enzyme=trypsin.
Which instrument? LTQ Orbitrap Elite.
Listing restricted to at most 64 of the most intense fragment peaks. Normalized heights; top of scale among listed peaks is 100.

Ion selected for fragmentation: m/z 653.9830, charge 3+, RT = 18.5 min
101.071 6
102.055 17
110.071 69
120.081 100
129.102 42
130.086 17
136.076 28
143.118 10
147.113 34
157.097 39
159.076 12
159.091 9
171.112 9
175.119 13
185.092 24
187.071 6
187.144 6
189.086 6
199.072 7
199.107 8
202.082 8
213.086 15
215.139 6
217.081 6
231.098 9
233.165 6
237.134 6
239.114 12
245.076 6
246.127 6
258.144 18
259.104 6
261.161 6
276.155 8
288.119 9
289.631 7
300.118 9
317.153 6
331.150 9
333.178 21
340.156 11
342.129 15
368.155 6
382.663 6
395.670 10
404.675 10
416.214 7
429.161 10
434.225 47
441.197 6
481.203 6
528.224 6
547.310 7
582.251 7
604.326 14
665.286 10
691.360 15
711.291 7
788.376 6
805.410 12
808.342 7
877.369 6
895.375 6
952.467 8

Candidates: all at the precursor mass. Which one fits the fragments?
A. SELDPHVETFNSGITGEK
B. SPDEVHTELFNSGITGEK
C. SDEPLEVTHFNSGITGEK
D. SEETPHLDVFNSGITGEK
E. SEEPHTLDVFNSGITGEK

Answer: B
b and y ions matched in the spectrum: 11 for A, 15 for B, 10 for C, 10 for D and 10 for E.

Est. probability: 0.99
Explained peaks: 147.113 -> y1 | 276.155 -> y2 | 333.178 -> y3 | 434.225 -> y4 | 547.310 -> y5 | 604.326 -> y6 | 691.360 -> y7 | 805.410 -> y8 | 952.467 -> y9 | 185.092 -> b2 | 300.118 -> b3 | 429.161 -> b4 | 528.224 -> b5 | 665.286 -> b6 | 895.375 -> b8 | 129.102 -> y1-H2O | 130.086 -> y1-NH3 | 258.144 -> y2-H2O | 416.214 -> y4-H2O | 788.376 -> y8-NH3 | 877.369 -> b8-H2O | 157.097 -> a2 | 143.118 -> internal-GI-CO | 159.076 -> internal-TG | 171.112 -> internal-GI | 187.071 -> internal-GE | 187.144 -> internal-IT-CO | 202.082 -> internal-NS | 213.086 -> internal-PD | 215.139 -> internal-IT | 217.081 -> internal-DE-CO | 231.098 -> internal-TE | 233.165 -> internal-LF-CO | 237.134 -> internal-VH | 239.114 -> internal-HT | 245.076 -> internal-DE | 259.104 -> internal-NSG | 261.161 -> internal-LF | 288.119 -> internal-TGE | 342.129 -> internal-PDE | 368.155 -> internal-HTE | 441.197 -> internal-PDEV | 481.203 -> internal-DEVH | 102.055 -> immonium E | 110.071 -> immonium H | 120.081 -> immonium F